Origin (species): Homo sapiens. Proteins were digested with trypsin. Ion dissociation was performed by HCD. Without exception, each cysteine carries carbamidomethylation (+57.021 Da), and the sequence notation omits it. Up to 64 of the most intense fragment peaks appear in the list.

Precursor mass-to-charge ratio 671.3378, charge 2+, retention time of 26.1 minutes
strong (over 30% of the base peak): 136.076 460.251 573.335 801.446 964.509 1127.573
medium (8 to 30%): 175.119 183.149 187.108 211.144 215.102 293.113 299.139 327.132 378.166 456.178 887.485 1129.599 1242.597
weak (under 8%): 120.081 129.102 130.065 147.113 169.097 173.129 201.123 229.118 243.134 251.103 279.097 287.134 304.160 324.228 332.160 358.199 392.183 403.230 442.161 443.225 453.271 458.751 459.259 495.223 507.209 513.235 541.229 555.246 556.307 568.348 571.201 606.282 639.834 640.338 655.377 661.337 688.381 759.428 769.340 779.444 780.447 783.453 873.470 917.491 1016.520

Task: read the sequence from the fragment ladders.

For precursor m/z 671.3378 and charge 2+: neutral mass 1340.661 Da.

Starting from water plus a proton (19.018), the y series reads from the C-terminus:
y1 175.119: +156.101 = R
y2 304.160: +129.041 = a mass that would fit E
y3 403.230: +99.070 = V
y4 460.251: +57.021 = G
y5 573.335: +113.084 = L/I
y7 801.446: +228.111 = a gap that fits D + L/I, or E + V, or M + P (order open)
y8 964.509: +163.063 = Y
y9 1127.573: +163.064 = Y
y10 1242.597: +115.024 = D
Intact peptide (MH+) less the final y ion: 99.07 = V

The b ions, taken from the N-terminus, build up from a proton (1.007):
b2 215.102: +214.095 = a gap that fits D + V (order open)
b3 378.166: +163.064 = Y
b4 541.229: +163.063 = Y
b6 769.340: +228.111 = a gap that fits D + L/I, or E + V, or M + P (order open)

Partial sequence: VDYY[228.111 Da]LGV[129.041 Da]R. Read L as L or I.

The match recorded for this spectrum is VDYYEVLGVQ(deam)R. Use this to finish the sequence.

EV accounts for the 228.111 gap (calc. 228.111).
Q(deam) accounts for the 129.041 gap (calc. 129.043).
Peptide mass: 1340.661 Da (calculated).

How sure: confident, 99%
Fragment ions: 136.076 is immonium Y | 175.119 is y1 | 187.108 is a2 | 201.123 is int(EV-CO) | 215.102 is b2 | 229.118 is int(EV) | 251.103 is int(DY-CO) | 279.097 is int(DY) | 287.134 is y2-NH3 | 293.113 is int(YE) | 299.139 is int(YY-CO) | 304.160 is y2 | 327.132 is int(YY) | 378.166 is b3 | 392.183 is int(YEV) | 403.230 is y3 | 442.161 is int(DYY) | 443.225 is y4-NH3 | 456.178 is int(YYE) | 460.251 is y4 | 513.235 is a4 | 541.229 is b4 | 555.246 is int(YYEV) | 556.307 is y5-NH3 | 571.201 is int(DYYE) | 573.335 is y5 | 655.377 is y6-NH3 | 769.340 is b6 | 801.446 is y7 | 964.509 is y8 | 1127.573 is y9 | 1242.597 is y10